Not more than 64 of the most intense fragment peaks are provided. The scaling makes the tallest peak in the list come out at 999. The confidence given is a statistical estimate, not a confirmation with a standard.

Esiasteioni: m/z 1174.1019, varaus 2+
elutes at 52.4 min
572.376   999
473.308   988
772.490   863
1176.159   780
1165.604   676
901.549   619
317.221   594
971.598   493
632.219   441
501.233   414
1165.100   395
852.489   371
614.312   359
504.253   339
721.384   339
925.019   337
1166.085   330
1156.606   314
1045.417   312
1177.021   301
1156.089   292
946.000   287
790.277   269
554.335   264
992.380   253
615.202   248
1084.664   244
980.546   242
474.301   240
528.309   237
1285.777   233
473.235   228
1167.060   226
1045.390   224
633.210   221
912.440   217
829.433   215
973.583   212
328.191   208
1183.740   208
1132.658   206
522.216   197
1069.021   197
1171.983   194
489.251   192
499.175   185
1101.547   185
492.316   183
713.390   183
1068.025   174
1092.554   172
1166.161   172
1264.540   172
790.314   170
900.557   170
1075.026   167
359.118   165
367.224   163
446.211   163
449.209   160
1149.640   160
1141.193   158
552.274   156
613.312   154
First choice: TGDDAGDGTTTATVLAQSIVGVGLK
Estimated probability: 90%
Calculated mass: 2346.1914 Da
Mass error: -0.9 ppm
Cleavages seen: 11 of 24
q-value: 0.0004
Source protein: Chaperonin GroEL (groL, A0AA95HUB2)
Protein's organism: Phocaeicola dorei
Order taken from the database: T1-D7, G8-T9, A12-T13, S18-I19, G21-V22, G23-K25
Matched peaks:
ion	m/z
y3	317.221
int. GDDA	359.118
y5	473.308
b6-H2O	499.175
y6	572.376
b7	632.219
y8	772.490
b9	790.277
y9	900.557
y10	971.598
b11	992.380
b12-H2O	1045.417
y11	1084.664
parent-H2O++	1165.100
parent-NH3++	1165.604
y12	1183.740

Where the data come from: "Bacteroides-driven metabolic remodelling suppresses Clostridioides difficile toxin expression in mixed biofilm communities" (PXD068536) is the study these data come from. Organism of origin: Phocaeicola dorei CL02T00C15. Sample conditions: strain: CL02T00C15; medium: SAB+ broth. Peptides were generated by digestion with trypsin. Spectra were acquired on timsTOF Pro.